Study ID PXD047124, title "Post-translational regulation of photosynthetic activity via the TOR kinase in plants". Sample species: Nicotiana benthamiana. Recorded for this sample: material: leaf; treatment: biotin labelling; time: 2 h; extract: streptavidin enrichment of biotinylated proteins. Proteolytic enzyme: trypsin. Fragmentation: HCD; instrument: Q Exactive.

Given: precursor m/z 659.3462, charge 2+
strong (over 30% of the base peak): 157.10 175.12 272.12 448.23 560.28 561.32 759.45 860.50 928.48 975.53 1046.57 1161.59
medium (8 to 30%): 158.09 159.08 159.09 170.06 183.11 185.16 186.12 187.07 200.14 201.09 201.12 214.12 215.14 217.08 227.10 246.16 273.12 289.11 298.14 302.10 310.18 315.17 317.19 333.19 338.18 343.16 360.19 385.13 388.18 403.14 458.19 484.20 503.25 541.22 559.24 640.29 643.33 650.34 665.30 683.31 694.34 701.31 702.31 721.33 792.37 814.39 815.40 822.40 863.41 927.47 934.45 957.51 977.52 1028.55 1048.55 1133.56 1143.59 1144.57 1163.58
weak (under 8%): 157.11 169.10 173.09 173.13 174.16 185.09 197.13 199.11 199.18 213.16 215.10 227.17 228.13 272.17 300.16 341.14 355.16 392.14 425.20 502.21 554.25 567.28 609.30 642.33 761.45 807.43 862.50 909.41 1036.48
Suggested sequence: GVDADTVVLMAAR - 0.99
PTMs: none
Formula: C55H96N16O19S
Explained intensity: 59%
Backbone bonds with an ion: 10 of 12
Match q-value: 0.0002
Precursor neutral mass: 1316.678 Da
Order not fixed by the main ion series: G1-V2
What each peak is: y1 (175.12), y2 (246.16), y3 (317.19), y4 (448.23), y5 (561.32), y7 (759.45), y8 (860.50), y9 (975.53), y10 (1046.57), y11 (1161.59), b2 (157.10), b3 (272.12), b4 (343.16), b5 (458.19), b6 (559.24), y1-H2O (157.11), y1-NH3 (158.09), y9-H2O (957.51), y10-H2O (1028.55), y11-NH3 (1144.57), b6-H2O (541.22), b7-H2O (640.29), a4 (315.17), prec-H2O++ (650.34), internal DA-CO (159.08), internal TV-CO (173.13), internal TV-H2O (183.11), internal VL-CO (185.16), internal DA (187.07), internal TV (201.12), internal VL (213.16), internal VD (215.10), internal DT (217.08), internal DAD (302.10), internal DADT (403.14)
Looks chimeric with: SSNVLLFEDYK (2+, m/z 657.83): b3 (289.11), y2 (310.18), b4 (388.18), y3 (425.20), y4 (554.25)